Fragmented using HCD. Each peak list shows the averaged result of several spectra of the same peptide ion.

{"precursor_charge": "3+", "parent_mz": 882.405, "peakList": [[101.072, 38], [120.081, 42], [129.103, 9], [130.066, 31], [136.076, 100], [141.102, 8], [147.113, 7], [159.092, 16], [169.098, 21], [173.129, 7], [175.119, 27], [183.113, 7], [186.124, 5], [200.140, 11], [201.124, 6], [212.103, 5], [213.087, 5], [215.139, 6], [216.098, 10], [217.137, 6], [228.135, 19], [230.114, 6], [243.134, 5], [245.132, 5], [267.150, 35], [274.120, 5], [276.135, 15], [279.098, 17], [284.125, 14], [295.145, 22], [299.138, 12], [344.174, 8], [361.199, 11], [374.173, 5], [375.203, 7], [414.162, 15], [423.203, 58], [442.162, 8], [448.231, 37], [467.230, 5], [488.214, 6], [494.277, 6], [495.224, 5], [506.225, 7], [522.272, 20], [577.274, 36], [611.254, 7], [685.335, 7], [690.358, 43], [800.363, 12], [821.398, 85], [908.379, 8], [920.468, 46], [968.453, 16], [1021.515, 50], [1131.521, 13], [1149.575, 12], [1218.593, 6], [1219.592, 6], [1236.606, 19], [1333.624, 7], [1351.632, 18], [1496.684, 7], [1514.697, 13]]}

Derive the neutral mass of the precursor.
2644.193 Da [(m/z − 1.00728) × 3].

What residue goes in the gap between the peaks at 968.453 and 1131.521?
A residue mass of 163.063, that of tyrosine (Y), matches the observed gap of 163.068.

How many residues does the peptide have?
It contains 21 residues.

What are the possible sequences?
FFQVYDPAYYDSQTVMLESWR (confidence 99%)

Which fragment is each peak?
101.07 imm Q | 120.08 imm F | 136.08 imm Y | 141.10 int(PA-CO) | 159.09 imm W | 169.10 int(PA) | 173.13 int(TV-CO) | 175.12 y1 | 183.11 int(TV-H2O) | 200.14 int(QV-CO) | 201.12 int(TV) | 212.10 int(QT-H2O) | 213.09 int(DP) | 215.14 int(LE-CO) | 216.10 int(SQ) | 217.14 int(ML-CO) | 228.14 int(QV) | 230.11 int(QT) | 243.13 int(LE) | 245.13 int(ML) | 267.15 a2 | 274.12 int(SW) | 276.14 int(FQ) | 279.10 int(YD) | 284.13 int(DPA) | 295.15 b2 | 344.17 y2-NH3 | 361.20 y2 | 374.17 int(MLE) | 375.20 int(FQV) | 423.20 b3 | 442.16 int(YYD) | 448.23 y3 | 494.28 a4 | 495.22 int(PAYY) | 506.23 int(QVYD) | 522.27 b4 | 577.27 y4 | 685.34 b5 | 690.36 y5 | 800.36 b6 | 821.40 y6 | 920.47 y7 | 968.45 b8 | 1021.52 y8 | 1131.52 b9 | 1149.58 y9 | 1218.59 y10-H2O | 1219.59 y10-H2O+i | 1236.61 y10 | 1333.62 y11-H2O | 1351.63 y11 | 1514.70 y12

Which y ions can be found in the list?
y1, y2, y3, y4, y5, y6, y7, y8, y9, y10, y11 and y12.

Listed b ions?
b2, b3, b4, b5, b6, b8 and b9.